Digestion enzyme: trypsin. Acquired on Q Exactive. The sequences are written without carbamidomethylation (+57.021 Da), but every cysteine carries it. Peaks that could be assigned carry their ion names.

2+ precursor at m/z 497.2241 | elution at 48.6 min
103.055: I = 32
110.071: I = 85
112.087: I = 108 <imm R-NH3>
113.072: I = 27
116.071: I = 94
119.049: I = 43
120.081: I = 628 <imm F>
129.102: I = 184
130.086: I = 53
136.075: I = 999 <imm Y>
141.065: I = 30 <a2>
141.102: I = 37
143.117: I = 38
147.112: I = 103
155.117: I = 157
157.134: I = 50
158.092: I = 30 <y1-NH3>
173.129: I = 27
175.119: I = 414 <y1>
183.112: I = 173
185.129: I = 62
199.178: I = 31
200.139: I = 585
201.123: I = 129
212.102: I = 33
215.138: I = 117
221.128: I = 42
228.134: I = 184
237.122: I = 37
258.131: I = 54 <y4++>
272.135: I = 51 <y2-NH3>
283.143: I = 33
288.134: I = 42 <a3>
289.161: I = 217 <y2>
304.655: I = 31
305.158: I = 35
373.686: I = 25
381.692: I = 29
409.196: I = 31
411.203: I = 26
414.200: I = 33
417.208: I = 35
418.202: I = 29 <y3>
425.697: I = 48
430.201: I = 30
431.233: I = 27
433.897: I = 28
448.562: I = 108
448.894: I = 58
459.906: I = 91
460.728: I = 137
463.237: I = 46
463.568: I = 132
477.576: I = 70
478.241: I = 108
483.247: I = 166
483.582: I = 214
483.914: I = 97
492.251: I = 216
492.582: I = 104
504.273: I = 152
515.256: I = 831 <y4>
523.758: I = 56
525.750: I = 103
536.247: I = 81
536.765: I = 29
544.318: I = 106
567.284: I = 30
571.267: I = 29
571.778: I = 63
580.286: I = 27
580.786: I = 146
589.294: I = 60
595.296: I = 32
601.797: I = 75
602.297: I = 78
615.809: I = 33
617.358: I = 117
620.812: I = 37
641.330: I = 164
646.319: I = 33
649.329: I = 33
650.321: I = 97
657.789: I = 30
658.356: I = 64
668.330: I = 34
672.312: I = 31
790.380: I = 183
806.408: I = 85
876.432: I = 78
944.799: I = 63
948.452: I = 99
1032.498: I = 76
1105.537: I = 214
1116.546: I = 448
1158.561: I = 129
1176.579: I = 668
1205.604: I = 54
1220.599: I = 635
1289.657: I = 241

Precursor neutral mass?
992.434 Da [(m/z − 1.00728) × 2].

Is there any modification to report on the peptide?
Yes, the peptide bears cyclisation to pyroglutamate on the N-terminus.

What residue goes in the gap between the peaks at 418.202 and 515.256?
The spacing comes out at 97.054. That corresponds to proline (P), residue mass 97.053.

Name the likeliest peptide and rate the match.
(pyro)-QGFYPENR (prob. 90%)

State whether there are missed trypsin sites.
No site was missed.